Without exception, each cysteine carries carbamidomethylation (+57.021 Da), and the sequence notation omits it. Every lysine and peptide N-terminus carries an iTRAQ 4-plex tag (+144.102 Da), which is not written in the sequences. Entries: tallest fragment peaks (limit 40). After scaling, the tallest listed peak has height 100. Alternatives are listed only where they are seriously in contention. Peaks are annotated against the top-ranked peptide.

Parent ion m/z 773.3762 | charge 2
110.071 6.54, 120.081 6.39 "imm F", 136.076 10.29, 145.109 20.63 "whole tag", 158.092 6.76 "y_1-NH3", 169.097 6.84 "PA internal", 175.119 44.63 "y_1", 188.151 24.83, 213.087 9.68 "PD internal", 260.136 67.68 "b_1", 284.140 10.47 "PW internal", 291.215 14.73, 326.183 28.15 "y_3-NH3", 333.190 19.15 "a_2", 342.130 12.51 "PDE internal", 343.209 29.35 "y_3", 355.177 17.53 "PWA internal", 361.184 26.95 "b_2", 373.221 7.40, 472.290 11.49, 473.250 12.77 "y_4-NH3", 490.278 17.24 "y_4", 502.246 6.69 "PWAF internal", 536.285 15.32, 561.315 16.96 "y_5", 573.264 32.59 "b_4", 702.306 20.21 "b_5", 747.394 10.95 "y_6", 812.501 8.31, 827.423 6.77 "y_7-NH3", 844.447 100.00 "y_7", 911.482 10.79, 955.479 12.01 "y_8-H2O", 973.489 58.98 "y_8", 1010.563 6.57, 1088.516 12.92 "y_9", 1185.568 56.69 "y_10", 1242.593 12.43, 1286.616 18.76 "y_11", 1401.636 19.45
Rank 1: DTPDEPWAFPAR (confidence 99%)
Mods: only the fixed ones; Calculated monoisotopic mass: 1544.7381 Da; Error: -0.2 ppm; Intensity explained: 82%; Bond coverage: 10 of 11; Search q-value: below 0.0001; Protein: Staphylococcal nuclease domain-containing protein 1 (Snd1, Q78PY7); Protein's organism: Mus musculus

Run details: The sample derives from Mus musculus. Recorded for this sample: material: sperm; itraq mix: Cmtm4 knockout and wild type. Proteolytic enzyme: trypsin. Spectra were acquired on Q Exactive.